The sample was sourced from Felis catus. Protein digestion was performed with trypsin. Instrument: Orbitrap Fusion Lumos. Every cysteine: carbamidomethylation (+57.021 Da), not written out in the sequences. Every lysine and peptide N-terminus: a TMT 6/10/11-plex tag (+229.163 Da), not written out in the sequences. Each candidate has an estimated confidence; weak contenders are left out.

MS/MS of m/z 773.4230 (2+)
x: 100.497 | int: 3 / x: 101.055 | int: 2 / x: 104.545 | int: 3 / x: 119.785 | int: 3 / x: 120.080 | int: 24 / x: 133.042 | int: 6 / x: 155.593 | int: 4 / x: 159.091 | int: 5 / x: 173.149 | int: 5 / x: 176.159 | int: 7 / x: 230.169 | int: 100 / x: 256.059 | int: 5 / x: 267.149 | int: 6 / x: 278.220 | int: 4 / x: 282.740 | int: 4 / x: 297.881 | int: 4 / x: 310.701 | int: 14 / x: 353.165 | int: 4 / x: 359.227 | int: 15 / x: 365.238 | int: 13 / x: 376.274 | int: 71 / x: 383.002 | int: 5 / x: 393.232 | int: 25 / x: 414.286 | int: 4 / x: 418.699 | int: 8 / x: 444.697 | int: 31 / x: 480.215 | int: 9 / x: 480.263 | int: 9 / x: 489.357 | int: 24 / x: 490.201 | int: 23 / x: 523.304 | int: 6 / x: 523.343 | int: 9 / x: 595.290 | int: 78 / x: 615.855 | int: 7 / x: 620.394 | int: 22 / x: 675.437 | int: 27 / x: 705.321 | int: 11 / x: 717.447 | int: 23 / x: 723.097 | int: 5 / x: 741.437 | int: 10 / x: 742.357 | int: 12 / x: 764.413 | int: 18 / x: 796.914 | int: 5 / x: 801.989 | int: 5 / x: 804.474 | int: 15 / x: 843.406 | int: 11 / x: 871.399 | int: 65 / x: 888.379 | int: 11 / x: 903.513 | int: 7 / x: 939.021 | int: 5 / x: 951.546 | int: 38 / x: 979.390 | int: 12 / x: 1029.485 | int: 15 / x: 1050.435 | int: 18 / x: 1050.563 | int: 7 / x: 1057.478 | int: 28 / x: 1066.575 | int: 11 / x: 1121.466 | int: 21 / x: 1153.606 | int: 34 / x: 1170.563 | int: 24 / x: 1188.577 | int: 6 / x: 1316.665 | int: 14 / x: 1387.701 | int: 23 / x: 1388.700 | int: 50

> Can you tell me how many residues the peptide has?
Peptide length = 8 residues.

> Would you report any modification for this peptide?
No, nothing to report.

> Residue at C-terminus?
That is lysine (K).

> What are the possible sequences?
YSDFEWLK
Match confidence: high, 99%

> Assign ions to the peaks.
376.274	y1+
489.357	y2+
675.437	y3+
804.474	y4+
951.546	y5+
1066.575	y6+
1153.606	y7+
393.232	b1+
480.263	b2+
595.290	b3+
742.357	b4+
871.399	b5+
1057.478	b6+
1170.563	b7+
365.238	a1+
843.406	a5+
1029.485	a6+
764.413	p-H2O++
120.080	imm(F)
159.091	imm(W)
230.169	cleaved tag